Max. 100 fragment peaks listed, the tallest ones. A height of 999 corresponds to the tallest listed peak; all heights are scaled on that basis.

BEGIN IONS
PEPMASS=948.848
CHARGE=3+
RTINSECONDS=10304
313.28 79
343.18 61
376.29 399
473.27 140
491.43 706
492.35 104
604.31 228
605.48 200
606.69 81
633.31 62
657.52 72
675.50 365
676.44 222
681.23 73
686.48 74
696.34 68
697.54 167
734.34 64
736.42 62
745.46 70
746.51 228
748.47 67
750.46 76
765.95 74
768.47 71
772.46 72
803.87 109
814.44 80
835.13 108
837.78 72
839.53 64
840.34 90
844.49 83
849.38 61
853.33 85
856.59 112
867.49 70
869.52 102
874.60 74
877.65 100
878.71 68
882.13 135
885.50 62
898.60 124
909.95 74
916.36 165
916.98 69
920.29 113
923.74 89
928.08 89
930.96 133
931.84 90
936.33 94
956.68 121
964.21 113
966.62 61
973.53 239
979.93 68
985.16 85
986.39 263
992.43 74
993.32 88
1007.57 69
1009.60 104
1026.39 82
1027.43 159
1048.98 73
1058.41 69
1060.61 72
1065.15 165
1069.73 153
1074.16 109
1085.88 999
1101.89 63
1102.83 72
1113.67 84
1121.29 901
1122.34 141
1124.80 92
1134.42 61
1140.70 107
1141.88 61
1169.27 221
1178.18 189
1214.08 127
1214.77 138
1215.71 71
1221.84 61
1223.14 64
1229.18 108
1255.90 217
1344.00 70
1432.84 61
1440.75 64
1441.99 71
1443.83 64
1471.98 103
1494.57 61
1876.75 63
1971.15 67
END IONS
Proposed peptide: ILLLDEATSALDTESEAVVQAALDK[TMT6plex], probability 0.99
PTMs: a TMT 6/10/11-plex tag on K25 | Chemical formula: C121[13C]4H211N28[15N]O45 | Order taken from the database: I1-E6, S9-A10, D12-V18
Fragment matches:
* 376.29 = y1
* 491.43 = y2
* 604.31 = y3
* 675.50 = y4
* 746.51 = y5
* 874.60 = y6
* 973.53 = y7
* 853.33 = y14^2
* 697.54 = b6
* 768.47 = b7
* 869.52 = b8
* 1027.43 = b10
* 1140.70 = b11
* 1971.15 = b19
* 986.39 = b19^2
* 1085.88 = b21^2
* 1121.29 = b22^2
* 473.27 = y2-H2O
* 657.52 = y4-H2O
* 856.59 = y6-H2O
* 750.46 = b7-H2O
* 1009.60 = b10-H2O
* 936.33 = y16-H2O^2 or b18^2
* 956.68 = b9 or y7-NH3
* 1255.90 = b12 or y10-NH3
* 492.35 = y2 isotope
* 1141.88 = b11 isotope

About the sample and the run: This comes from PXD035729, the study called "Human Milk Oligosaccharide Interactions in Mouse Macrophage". Species sampled: Mus musculus. Experimental condition: strain: RAW 264.7; material: macrophage cells; extract: streptavidin enrichment of probe-crosslinked proteins. Digestion was done with trypsin. Acquired with CID fragmentation. Fragment tolerance: 0.5 m/z.